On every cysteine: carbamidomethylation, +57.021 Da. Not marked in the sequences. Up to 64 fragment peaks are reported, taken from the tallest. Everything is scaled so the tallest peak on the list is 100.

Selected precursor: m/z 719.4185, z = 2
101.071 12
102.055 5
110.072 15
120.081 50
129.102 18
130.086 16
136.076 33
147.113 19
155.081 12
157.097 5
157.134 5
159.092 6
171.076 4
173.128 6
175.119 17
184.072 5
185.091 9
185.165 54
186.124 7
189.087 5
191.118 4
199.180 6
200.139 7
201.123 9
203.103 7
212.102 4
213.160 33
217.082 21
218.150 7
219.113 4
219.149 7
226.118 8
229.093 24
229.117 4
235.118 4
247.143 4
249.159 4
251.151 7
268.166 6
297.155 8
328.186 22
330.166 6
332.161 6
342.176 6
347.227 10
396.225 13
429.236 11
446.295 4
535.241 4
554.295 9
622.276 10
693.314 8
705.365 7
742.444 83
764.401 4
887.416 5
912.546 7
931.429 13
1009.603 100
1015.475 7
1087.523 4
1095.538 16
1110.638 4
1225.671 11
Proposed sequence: VLDTPGIPQAVSIK
Assignment confidence: very strong
Runners-up: nothing close
Modified residues: none; Elemental formula: C65H112N16O20; Calculated mass: 1436.8239 Da; Error: -1.0 ppm; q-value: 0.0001; Protein's organism: Danio rerio; Precursor neutral mass: 1436.822 Da
Identified fragments:
  101.071 immonium Q
  129.102 y1-H2O
  130.086 y1-NH3
  147.113 y1
  155.081 int. PG
  173.128 int. SI-CO
  185.165 a2
  189.087 int. DT-CO
  201.123 int. SI
  213.160 b2
  217.082 int. DT
  226.118 int. PQ
  229.117 int. LD
  268.166 int. PGI
  297.155 int. PQA
  328.186 b3
  330.166 int. LDT
  347.227 y3
  396.225 int. GIPQ
  429.236 b4
  446.295 y4
  742.444 y7
  912.546 y9
  1009.603 y10
  1110.638 y11
  1225.671 y12

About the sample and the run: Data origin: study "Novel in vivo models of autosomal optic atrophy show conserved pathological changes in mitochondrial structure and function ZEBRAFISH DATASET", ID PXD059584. Organism(s): Danio rerio. Conditions of this sample: material: larval heads. The proteins were cleaved with trypsin. Analysis was carried out on Q Exactive. Multiply charged fragments may be listed at their singly charged m/z, since the data were charge-deconvoluted.